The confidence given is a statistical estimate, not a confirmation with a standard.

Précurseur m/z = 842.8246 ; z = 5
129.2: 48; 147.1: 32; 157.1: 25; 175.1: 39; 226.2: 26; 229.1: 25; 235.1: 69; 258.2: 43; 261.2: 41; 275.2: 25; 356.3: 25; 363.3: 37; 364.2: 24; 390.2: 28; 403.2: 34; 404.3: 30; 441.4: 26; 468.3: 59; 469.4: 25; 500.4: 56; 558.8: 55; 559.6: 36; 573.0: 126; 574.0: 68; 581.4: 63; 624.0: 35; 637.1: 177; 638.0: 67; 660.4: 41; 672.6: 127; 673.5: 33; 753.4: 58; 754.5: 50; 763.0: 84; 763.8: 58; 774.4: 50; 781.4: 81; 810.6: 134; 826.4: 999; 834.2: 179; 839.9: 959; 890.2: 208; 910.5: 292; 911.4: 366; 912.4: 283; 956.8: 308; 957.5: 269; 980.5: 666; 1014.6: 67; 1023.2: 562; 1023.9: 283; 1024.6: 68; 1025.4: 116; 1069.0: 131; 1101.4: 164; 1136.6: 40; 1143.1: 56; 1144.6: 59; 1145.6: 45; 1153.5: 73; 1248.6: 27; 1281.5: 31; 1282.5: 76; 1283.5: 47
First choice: RTPLPSEEPHQASLSSTLQRPSSLSSQQSWSTRAESTR
Certainty: 90%
Other possibilities: nothing close
PTMs: none
Molecular formula: C175H285N57O64
Calculated monoisotopic mass: 4209.0799 Da
Error: +1.6 ppm
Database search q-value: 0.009
Precursor neutral mass: 4209.087 Da
Residues the ladder does not order: R1-L4, P5-E7, S13-E35, S36-T37
Interpreted peaks: 980.5 y27^3, 1023.2 y28^3, 956.8 y26^3, 910.5 b8, 957.5 b18-H2O^2, 890.2 y24^3 or y8-NH3, 637.1 b11^2, 1069.0 y29^3, 672.6 b12^2, 573.0 b10^2, 781.4 b7, 1144.6 b10, 468.3 b4, 129.2 a1, 1145.6 b10 isotope, 175.1 y1, 363.3 y3, 469.4 b4 isotope, 157.1 y1-H2O

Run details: This sample is of Mus musculus origin. Conditions of this sample: strain: TX1072 female embryonic stem cell line or derived clone; material: embryonic stem cell nuclear extract; extract: anti-FLAG immunoprecipitation, on-bead digest. Cleavage enzyme: trypsin. Fragmentation was carried out by HCD, with Orbitrap Fusion as the instrument. The fragment scans are low resolution (about ±0.5 m/z).